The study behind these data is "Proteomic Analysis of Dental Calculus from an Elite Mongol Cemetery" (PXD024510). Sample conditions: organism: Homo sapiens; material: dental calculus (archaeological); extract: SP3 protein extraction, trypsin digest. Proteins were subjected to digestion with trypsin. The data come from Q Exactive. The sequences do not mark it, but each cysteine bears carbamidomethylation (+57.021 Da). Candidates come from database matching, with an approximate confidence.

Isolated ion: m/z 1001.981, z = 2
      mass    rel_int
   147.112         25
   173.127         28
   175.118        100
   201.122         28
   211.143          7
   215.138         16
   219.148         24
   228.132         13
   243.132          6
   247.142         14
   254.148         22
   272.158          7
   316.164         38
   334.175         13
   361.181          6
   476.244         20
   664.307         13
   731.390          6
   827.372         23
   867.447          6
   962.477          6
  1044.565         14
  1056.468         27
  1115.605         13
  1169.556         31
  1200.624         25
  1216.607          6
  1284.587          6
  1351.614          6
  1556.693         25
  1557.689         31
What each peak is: y1 (175.12), y3 (361.18), y6 (664.31), y7 (827.37), y9 (1056.47), y10 (1169.56), y11 (1284.59), y14 (1556.69), b2 (247.14), b3 (334.18), b3-H2O (316.16), a2 (219.15), internal SI-CO (173.13), internal SI (201.12), internal LT (215.14), internal IGT-H2O (254.15), internal IGT (272.16), y14 iso1 (1557.69)
Candidate: FVSIGTNDLTQYTMAADR
Confidence: high, 99%
Lower-ranked matches: none in contention
Elemental formula: C86H135N23O30S | Intensity explained: 75% | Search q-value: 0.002 | Precursor neutral mass: 2001.947 Da | Residues whose order the peaks leave open: F1-V2, G5-N7, T10-Q11, T13-A15, A16-D17